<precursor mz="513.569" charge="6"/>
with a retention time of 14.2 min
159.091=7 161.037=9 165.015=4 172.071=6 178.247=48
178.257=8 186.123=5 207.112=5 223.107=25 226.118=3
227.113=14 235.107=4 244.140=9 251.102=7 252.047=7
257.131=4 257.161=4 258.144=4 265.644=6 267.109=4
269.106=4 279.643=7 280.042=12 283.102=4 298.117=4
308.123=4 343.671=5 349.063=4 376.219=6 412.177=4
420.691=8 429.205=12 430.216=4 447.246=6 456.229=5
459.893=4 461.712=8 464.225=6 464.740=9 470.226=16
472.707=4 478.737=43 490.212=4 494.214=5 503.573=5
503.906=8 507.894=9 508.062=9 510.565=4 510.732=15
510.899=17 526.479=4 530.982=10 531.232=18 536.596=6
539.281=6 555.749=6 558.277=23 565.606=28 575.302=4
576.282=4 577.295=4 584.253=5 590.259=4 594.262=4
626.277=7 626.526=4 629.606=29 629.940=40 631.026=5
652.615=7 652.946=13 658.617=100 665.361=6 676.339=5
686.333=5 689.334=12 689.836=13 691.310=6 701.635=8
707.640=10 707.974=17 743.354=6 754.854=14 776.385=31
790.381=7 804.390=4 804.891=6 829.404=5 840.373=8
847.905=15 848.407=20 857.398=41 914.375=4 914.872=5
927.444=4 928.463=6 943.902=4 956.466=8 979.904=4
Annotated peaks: no ion series assigned
Assignment: no peptide assigned
Neutral mass: 3075.370 Da

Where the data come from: organism=Homo sapiens. Sample details: material: blood plasma IgG; clinical group: healthy control. Protease for the digest: trypsin. Recorded with HCD fragmentation (instrument: Orbitrap Fusion Lumos).